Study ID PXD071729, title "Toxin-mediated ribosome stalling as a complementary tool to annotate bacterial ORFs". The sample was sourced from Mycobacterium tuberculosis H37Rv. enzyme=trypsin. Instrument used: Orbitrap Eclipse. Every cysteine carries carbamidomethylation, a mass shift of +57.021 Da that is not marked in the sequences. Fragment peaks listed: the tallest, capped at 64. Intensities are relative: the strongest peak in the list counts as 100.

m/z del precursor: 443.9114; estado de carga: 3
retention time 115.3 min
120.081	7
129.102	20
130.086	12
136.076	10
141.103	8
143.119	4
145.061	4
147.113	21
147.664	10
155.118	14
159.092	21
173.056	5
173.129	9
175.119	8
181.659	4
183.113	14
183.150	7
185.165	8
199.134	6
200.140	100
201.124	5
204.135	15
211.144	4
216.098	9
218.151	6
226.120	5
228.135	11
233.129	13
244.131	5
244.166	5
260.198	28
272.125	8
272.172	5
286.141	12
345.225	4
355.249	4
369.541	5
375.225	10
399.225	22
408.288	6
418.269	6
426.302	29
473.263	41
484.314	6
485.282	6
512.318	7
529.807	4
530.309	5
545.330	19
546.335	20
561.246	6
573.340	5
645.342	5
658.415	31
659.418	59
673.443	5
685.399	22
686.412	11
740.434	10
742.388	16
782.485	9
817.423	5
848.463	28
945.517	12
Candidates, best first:
  N[Deamidated]GVLPYLRPDGK | near certain
Monoisotopic mass: 1328.7089 Da | Error: +2.6 ppm | Matched intensity: 27% | From protein: S-adenosylmethionine synthase (metK, P9WGV1) | Location: 170-181 | Protein's organism: Mycobacterium tuberculosis | Order not shown by the fragments: N1-G2, L7-D10
Assigned peaks: 129.102 y1-18 | 130.086 y1-17 | 136.076 imm Y | 145.061 a2 | 147.113 y1 | 173.056 b2 | 204.135 y2 | 244.131 a3 | 272.125 b3 | 473.263 y8(2+) | 529.807 y9(2+) | 530.309 PYLR internal | 685.399 y6 | 742.388 PYLRPD internal | 848.463 y7 | 945.517 y8